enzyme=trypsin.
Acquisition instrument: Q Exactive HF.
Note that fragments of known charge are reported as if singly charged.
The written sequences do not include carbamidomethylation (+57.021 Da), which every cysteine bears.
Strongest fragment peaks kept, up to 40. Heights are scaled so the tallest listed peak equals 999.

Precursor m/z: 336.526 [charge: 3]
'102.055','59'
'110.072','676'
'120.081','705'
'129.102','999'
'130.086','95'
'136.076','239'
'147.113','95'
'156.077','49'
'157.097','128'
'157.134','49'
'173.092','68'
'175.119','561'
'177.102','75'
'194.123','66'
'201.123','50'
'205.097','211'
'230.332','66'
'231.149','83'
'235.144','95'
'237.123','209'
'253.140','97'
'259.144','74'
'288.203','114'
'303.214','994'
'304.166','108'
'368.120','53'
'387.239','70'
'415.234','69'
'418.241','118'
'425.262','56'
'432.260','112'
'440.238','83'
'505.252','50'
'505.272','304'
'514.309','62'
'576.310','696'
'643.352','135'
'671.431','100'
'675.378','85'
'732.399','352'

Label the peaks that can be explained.
175.119 (y1), 303.214 (y2), 418.241 (y3), 505.272 (y4), 253.140 (y4^2), 576.310 (y5), 675.378 (y6), 732.399 (y7), 440.238 (y8^2), 432.260 (b4), 259.144 (b2-NH3), 415.234 (b4-NH3), 129.102 (GV-CO internal), 157.097 (GV internal), 177.102 (FG-CO internal), 205.097 (FG internal), 304.166 (FGV internal), 120.081 (imm F)

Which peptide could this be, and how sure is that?
KFGVASDKR [99%]

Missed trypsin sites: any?
Number missed: 2, directly after K1 and K8.

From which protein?
Pericentriolar material 1 protein (Pcm1, Q9R0L6), residues 51 to 59.

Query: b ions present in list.
b4.

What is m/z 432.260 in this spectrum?
At m/z 432.260 the ion is b4, which denotes the first 4 residues (KFGV), charge 1+.